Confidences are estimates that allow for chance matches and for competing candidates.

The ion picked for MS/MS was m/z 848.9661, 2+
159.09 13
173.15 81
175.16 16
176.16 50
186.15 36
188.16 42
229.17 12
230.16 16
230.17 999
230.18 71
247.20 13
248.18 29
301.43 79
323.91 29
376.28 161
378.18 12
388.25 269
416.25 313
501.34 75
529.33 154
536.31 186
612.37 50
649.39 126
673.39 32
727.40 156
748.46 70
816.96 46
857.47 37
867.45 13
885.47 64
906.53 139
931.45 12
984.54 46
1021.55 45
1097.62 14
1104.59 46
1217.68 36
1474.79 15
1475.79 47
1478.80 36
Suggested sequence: [+229.1629]-WLM[+15.9949]DGTVLC[+57.0215]K[+229.1629] (confidence 0.99)
Formula: C70[13C]8H127N15[15N]2O20S2
Precursor error: +4.9 ppm
Matched intensity: 82%
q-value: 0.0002
Residues the ladder does not order: G5-T6
Annotated peaks:
ion	m/z
immonium W	159.09
cleaved tag	230.17
y1	376.28
a1	388.25
b1	416.25
a2	501.34
b2	529.33
y2	536.31
b3-CH4SO	612.37
y3	649.39
b4-CH4SO	727.40
y4	748.46
precursor-CH4SO++	816.96
b6-CH4SO	885.47
y6	906.53
b6-H2O	931.45
b7-CH4SO	984.54
y7	1021.55
b8-CH4SO	1097.62
y8-CH4SO	1104.59
y9-CH4SO	1217.68

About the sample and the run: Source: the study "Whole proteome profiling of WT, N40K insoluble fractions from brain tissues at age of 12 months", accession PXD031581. The specimen is from Mus musculus. Experimental condition: run type: fraction series; material: hippocampus; time: 12 months of age; extract: RIPA-insoluble fraction (8 M urea, 2% SDS); tmt mix: wild type and N40K transgenic; fraction: 35. The digesting enzyme was trypsin. Instrument: Q Exactive HF, HCD.